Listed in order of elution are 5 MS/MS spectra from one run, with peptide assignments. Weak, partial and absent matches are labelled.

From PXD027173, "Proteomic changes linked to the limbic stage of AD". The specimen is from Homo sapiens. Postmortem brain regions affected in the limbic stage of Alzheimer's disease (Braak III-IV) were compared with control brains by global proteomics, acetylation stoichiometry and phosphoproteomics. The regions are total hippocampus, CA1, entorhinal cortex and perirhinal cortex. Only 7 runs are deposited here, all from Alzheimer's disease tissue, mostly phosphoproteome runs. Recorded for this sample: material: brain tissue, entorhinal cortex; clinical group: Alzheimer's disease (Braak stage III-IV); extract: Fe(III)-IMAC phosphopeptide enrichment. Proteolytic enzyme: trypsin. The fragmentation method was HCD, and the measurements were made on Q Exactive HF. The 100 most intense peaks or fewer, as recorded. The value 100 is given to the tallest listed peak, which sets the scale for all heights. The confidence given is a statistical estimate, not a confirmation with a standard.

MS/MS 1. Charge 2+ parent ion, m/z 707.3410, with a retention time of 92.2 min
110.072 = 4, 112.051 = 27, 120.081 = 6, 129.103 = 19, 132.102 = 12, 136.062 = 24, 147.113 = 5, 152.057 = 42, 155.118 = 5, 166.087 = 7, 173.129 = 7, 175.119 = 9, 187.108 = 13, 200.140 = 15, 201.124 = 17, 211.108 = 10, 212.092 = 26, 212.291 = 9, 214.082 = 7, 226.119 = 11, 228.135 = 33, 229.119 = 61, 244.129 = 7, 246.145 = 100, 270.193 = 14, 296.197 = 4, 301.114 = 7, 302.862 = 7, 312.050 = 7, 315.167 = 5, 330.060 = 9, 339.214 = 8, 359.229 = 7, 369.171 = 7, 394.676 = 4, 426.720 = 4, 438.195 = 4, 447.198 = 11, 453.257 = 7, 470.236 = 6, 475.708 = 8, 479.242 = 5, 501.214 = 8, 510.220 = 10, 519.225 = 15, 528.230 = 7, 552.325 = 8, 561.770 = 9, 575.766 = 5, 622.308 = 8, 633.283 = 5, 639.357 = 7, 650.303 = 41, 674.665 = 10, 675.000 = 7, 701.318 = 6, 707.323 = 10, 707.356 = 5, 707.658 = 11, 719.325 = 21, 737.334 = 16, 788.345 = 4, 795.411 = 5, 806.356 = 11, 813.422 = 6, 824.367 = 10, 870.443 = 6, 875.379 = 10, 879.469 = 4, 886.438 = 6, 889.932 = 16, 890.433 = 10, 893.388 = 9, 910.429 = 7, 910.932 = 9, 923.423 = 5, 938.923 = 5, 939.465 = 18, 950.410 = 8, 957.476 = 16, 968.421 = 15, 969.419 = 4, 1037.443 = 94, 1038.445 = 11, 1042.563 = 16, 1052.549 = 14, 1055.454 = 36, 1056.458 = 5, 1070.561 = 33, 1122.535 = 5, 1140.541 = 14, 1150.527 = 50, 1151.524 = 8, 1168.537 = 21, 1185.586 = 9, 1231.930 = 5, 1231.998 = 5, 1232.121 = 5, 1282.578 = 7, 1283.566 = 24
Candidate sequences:
1. RLS[Phospho]NVSSSGSINL (99%)
Cleavages seen: 8 of 12
From protein: Microtubule-associated protein 2 (MAP2, P11137)
Position in protein: 1793-1805
Order taken from the database: R1-L2, S3-V5, S8-G9
Labelled peaks: 132.102 is y1, 173.129 is int. SI-CO, 187.108 is int. VS, 201.124 is int. SI, 228.135 is y2-H2O, 229.119 is y2-NH3, 246.145 is y2, 270.193 is b2, 315.167 is int. SIN, 339.214 is b3-H3PO4, 359.229 is y3, 369.171 is b6^2+, 447.198 is b8-H2O^2+, 453.257 is b4-H3PO4, 475.708 is b9-H2O^2+, 479.242 is b10-H3PO4^2+, 519.225 is b10-H2O^2+, 528.230 is b10^2+, 552.325 is b5-H3PO4, 575.766 is b11-H2O^2+, 622.308 is a5, 633.283 is b5-NH3, 639.357 is b6-H3PO4, 650.303 is b5, 719.325 is b6-H2O, 737.334 is b6, 806.356 is b7-H2O, 813.422 is b8-H3PO4, 824.367 is b7, 870.443 is b9-H3PO4, 893.388 is b8-H2O, 950.410 is b9-H2O, 957.476 is b10-H3PO4, 968.421 is b9, 969.419 is b9 isotope, 1037.443 is b10-H2O, 1038.445 is b10-H2O isotope, 1055.454 is b10, 1056.458 is b10 isotope, 1070.561 is b11-H3PO4, 1140.541 is a11, 1150.527 is b11-H2O, 1151.524 is b11-H2O isotope, 1168.537 is b11, 1282.578 is b12

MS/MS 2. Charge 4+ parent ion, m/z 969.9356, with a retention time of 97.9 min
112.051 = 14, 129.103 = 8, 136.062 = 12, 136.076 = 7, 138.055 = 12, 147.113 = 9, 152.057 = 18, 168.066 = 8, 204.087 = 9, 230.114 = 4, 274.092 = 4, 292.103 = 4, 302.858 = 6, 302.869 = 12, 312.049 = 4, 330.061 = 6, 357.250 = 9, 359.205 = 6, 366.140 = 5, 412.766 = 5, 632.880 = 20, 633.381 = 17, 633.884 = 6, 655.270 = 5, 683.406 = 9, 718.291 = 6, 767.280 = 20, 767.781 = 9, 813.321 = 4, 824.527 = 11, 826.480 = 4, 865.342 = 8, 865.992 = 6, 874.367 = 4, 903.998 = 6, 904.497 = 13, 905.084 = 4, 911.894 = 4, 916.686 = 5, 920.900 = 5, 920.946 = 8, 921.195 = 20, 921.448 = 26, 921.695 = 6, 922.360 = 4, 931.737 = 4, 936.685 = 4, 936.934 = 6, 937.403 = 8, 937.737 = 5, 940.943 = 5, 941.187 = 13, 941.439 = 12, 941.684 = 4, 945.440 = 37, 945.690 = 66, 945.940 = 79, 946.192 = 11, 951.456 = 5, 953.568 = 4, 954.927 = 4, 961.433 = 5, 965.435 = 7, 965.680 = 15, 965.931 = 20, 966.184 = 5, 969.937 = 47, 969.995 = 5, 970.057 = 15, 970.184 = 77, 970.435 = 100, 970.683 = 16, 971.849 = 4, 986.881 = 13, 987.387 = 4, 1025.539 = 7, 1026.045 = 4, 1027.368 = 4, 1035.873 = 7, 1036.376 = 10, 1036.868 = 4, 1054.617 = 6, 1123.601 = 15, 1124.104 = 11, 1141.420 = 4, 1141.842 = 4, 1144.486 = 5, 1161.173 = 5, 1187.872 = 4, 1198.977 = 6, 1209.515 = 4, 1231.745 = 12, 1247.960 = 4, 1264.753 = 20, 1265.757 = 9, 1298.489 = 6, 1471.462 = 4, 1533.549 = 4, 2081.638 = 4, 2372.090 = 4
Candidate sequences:
1. T[Phospho]EDERVT[Phospho]N[Deamidated]HEDGSPVNEPNETTPLTEPEKLPLK (90%)
Cleavages seen: 11 of 32
From protein: Neural cell adhesion molecule 2 (NCAM2, O15394)
Position in protein: 774-806
Order taken from the database: T1-S13, P14-V15, N16-E17, P18-N19, E20-T21, P23-L24, P27-L30, P31-L32
Labelled peaks: 129.103 is y1-H2O, 147.113 is y1, 357.250 is y3, 412.766 is y7^2+, 632.880 is y11^2+, 633.381 is y11^2+ isotope, 633.884 is y11^2+ 2nd isotope, 683.406 is y12^2+, 767.280 is b13-H3PO4^2+, 767.781 is b13-H3PO4^2+ isotope, 824.527 is y7, 865.342 is b15-H3PO4^2+, 903.998 is y16^2+, 904.497 is y16^2+ isotope, 922.360 is b16-H3PO4^2+, 945.440 is precursor-H3PO4^4+, 945.690 is precursor-H3PO4^4+ isotope, 945.940 is precursor-H3PO4^4+ 2nd isotope, 946.192 is precursor-H3PO4^4+ 3rd isotope, 953.568 is y8, 965.435 is precursor-H2O^4+, 965.680 is precursor-NH3^4+, 965.931 is precursor-NH3^4+ isotope, 966.184 is precursor-NH3^4+ 2nd isotope, 969.937 is precursor^4+, 970.184 is precursor^4+ isotope, 970.435 is precursor^4+ 2nd isotope, 970.683 is precursor^4+ 3rd isotope, 986.881 is b17-H3PO4^2+, 987.387 is b17-H3PO4^2+ isotope, 1025.539 is y18^2+, 1026.045 is y18^2+ isotope, 1027.368 is b17-NH3^2+, 1035.873 is b17^2+, 1036.376 is b17^2+ isotope, 1036.868 is b17^2+ 2nd isotope, 1054.617 is y9, 1123.601 is y20^2+, 1124.104 is y20^2+ isotope, 1141.420 is b19^2+, 1247.960 is b21-NH3^2+, 1264.753 is y11, 1265.757 is y11 isotope, 1533.549 is b13-H3PO4

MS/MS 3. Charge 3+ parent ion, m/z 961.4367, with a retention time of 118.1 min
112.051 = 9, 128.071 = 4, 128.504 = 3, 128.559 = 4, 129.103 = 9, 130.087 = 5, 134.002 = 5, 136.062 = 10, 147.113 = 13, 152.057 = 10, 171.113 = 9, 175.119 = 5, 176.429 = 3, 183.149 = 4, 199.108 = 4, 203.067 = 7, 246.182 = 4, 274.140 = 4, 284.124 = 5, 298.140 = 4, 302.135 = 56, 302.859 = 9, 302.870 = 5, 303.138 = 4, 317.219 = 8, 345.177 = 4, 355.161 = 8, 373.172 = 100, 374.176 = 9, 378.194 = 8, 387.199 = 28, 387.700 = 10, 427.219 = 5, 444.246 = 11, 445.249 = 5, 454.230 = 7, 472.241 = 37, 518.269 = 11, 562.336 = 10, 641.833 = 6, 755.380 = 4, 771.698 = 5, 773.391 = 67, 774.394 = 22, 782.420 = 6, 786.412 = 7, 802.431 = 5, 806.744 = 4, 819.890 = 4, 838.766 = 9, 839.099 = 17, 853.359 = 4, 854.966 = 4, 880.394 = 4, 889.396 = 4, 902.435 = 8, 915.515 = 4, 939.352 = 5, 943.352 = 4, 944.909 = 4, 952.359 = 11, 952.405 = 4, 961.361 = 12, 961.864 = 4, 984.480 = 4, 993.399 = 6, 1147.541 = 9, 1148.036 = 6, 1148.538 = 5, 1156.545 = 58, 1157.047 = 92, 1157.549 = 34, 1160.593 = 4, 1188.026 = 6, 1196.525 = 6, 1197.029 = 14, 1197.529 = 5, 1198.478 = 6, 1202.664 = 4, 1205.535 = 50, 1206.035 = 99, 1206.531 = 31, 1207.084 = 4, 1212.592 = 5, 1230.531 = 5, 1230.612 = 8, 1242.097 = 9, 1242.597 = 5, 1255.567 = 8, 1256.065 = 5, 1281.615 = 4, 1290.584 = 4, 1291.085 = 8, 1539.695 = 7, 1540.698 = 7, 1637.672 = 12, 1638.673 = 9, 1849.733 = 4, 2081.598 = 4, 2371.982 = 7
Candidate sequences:
1. SDVAVPLTLHGYSDLDS[Phospho]EEPGTGGAASR as its M+1 isotope (95%)
Cleavages seen: 10 of 27
From protein: MAP6 domain-containing protein 1 (MAP6D1, Q9H9H5)
Position in protein: 22-49
Order taken from the database: S1-D2, P6-L9, H10-D16, S17-E18, P20-T22, G23-S27
Labelled peaks: 171.113 is int. VA, 175.119 is y1, 203.067 is b2, 274.140 is a3, 284.124 is b3-H2O, 302.135 is b3, 303.138 is b3 isotope, 345.177 is a4, 355.161 is b4-H2O, 373.172 is b4, 374.176 is b4 isotope, 378.194 is y9-H2O^2+, 387.199 is y9^2+, 387.700 is y9^2+ isotope, 444.246 is a5, 445.249 is a5 isotope, 454.230 is b5-H2O, 472.241 is b5, 518.269 is y6, 562.336 is int. PLTLH, 755.380 is y9-H2O, 773.391 is y9, 774.394 is y9 isotope, 902.435 is y10, 993.399 is y19^2+, 1156.545 is y23-H3PO4^2+, 1157.047 is y23-H3PO4^2+ isotope, 1157.549 is y23-H3PO4^2+ 2nd isotope, 1196.525 is y23-H2O^2+, 1197.029 is y23-NH3^2+, 1197.529 is y23-NH3^2+ isotope, 1198.478 is y12, 1205.535 is y23^2+, 1206.035 is y23^2+ isotope, 1206.531 is y23^2+ 2nd isotope, 1230.531 is b24-H2O^2+, 1290.584 is y25^2+, 1291.085 is y25^2+ isotope

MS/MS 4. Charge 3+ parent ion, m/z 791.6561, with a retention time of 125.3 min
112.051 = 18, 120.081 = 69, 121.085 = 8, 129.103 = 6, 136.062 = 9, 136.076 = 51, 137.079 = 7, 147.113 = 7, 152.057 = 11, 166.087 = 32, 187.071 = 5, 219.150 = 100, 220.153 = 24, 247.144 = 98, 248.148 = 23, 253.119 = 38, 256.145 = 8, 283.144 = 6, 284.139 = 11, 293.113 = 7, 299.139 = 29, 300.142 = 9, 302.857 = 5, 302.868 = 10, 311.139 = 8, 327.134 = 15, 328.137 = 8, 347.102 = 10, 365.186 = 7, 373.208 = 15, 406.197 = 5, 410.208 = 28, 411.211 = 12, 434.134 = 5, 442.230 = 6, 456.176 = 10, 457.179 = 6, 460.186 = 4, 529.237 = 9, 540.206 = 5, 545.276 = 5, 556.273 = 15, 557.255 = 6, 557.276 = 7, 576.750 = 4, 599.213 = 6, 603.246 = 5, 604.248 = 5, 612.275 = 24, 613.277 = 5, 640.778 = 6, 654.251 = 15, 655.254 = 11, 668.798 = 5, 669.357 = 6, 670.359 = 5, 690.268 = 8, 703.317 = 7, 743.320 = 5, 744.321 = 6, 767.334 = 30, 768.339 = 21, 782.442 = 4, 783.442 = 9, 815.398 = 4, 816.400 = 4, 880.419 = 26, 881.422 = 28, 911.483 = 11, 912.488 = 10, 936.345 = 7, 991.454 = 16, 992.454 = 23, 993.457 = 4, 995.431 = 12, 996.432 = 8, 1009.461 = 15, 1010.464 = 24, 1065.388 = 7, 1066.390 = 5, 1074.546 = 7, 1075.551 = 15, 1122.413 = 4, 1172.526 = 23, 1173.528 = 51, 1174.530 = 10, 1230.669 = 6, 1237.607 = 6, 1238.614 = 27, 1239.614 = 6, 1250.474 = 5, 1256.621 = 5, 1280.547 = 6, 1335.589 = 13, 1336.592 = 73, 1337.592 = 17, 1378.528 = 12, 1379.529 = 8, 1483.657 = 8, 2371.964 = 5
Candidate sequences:
1. RNEET[Phospho]PEEGQQPWLC[Carbamidomethyl]GESF (99%)
Cleavages seen: 9 of 18
From protein: Ganglioside-induced differentiation-associated protein 1 (GDAP1, Q8TB36)
Position in protein: 226-244
Order taken from the database: R1-E4, T5-E7, P12-L14, C15-E17
Labelled peaks: 120.081 is immonium F, 121.085 is immonium F isotope, 166.087 is y1, 253.119 is y2, 529.237 is b4, 576.750 is b10-H3PO4^2+, 599.213 is y5, 612.275 is b5-H3PO4, 613.277 is b5-H3PO4 isotope, 640.778 is b11-H3PO4^2+, 936.345 is b7, 995.431 is y8, 996.432 is y8 isotope, 1065.388 is b8, 1066.390 is b8 isotope, 1122.413 is b9, 1250.474 is b10, 1280.547 is b11-H3PO4, 1378.528 is b11, 1379.529 is b11 isotope

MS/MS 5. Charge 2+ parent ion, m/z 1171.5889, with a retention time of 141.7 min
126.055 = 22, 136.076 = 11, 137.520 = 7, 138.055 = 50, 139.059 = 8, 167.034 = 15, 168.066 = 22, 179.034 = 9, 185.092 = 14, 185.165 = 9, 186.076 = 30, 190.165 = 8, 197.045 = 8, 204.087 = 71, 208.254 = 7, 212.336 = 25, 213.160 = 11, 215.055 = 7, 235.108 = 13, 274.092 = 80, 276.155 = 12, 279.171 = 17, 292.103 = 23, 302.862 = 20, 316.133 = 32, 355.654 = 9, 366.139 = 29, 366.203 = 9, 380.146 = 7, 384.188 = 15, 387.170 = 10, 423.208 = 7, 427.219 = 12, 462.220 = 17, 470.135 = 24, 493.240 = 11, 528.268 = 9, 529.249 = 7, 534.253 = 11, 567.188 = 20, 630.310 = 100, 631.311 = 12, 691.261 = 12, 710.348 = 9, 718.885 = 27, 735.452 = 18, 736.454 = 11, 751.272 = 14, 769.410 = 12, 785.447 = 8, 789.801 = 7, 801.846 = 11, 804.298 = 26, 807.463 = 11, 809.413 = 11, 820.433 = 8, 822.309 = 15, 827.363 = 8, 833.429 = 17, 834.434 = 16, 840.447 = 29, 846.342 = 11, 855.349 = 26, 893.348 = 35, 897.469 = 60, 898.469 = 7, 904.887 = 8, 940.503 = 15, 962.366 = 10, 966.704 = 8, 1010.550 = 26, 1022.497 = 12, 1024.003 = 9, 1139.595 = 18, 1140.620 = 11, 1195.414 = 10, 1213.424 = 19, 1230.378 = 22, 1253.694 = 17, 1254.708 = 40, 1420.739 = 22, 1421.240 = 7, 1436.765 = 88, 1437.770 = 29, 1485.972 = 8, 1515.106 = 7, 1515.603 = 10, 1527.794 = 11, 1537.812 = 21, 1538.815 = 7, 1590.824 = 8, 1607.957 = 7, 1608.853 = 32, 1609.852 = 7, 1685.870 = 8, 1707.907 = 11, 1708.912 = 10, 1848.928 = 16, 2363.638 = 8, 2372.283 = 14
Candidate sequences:
1. VLS[Phospho]PLRSPPLIGSESAYESFL (60%)
2. VLSPLRS[Phospho]PPLIGSESAYESFL (25%)
3. something else (15%)
The site of the modification is ambiguous.
From protein: Microtubule-associated protein 1B (MAP1B, P46821)
Position in protein: 1394-1414
Labelled peaks (top candidate): 136.076 is immonium Y, 185.165 is a2, 213.160 is b2, 279.171 is y2, 366.203 is y3, 735.452 is b7-H3PO4, 736.454 is b7-H3PO4 isotope, 833.429 is b7, 834.434 is b7 isotope, 1024.003 is b19-NH3^2+, 1140.620 is b10, 1253.694 is b11, 1848.928 is y17-NH3